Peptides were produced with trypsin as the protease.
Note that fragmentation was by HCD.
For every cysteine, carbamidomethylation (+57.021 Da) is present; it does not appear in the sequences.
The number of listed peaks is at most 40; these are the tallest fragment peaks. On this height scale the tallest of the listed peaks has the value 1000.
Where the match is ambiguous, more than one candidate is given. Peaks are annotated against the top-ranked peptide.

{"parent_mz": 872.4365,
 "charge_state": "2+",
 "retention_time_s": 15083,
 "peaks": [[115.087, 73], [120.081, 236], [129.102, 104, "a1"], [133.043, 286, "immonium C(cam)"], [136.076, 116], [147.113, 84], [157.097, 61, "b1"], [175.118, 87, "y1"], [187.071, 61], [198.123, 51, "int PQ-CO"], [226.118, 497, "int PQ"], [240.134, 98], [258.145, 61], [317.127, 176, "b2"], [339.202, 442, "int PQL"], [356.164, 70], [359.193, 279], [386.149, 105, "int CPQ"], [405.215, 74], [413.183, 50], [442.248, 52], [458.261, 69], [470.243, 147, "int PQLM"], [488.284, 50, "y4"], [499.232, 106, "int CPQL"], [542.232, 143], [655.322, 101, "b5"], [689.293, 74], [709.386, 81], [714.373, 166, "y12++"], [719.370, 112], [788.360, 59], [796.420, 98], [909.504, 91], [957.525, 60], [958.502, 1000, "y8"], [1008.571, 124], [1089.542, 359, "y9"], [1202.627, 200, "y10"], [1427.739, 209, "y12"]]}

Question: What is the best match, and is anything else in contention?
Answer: [Carbamyl]-LCPQLMPMLEEALR (confidence 99%)

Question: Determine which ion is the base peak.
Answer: That peak, m/z 958.502, is y8: the last 8 residues (PMLEEALR), charge 1+.

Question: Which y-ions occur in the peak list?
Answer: y1, y4, y8, y9, y10 and y12.

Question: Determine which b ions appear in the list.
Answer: b1, b2 and b5.